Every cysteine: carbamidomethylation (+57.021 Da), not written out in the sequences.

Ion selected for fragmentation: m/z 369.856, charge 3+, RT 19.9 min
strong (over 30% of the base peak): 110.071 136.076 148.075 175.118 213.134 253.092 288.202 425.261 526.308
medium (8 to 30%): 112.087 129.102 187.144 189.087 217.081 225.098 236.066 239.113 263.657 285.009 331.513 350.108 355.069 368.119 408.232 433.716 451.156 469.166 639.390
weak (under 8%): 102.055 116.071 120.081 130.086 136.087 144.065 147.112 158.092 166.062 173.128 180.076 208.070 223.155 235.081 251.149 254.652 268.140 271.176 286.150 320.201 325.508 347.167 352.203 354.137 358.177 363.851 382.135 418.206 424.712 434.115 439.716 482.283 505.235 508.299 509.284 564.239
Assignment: DHDTLTHLR (confidence 0.99)
Modifications: none
Molecular formula: C46H74N16O16
Backbone bonds with an ion: 8 of 8
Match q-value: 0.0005
Measured neutral mass: 1106.546 Da
Peak assignments:
- y1, 175.118
- y2, 288.202
- y3, 425.261
- y3(2+), 213.134
- y4, 526.308
- y4(2+), 263.657
- y5, 639.390
- y5(2+), 320.201
- y8(3+), 331.513
- b2, 253.092
- b3, 368.119
- b4, 469.166
- y1-NH3, 158.092
- y2-NH3, 271.176
- y3-NH3, 408.232
- y4-H2O, 508.299
- y4-NH3, 509.284
- y4-H2O(2+), 254.652
- b2-H2O, 235.081
- b3-H2O, 350.108
- b4-H2O, 451.156
- b5-H2O, 564.239
- a2, 225.098
- parent-H2O(3+), 363.851
- int(DT-CO), 189.087
- int(DT), 217.081
- int(HL-CO), 223.155
- int(TH), 239.113
- int(HL), 251.149
- int(HDT), 354.137
- immonium H, 110.071
- immonium R-NH3, 112.087

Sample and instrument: Material from Arabidopsis thaliana was analysed. The digest was prepared with trypsin. The instrument was Q Exactive HF-X, and the fragmentation method was HCD.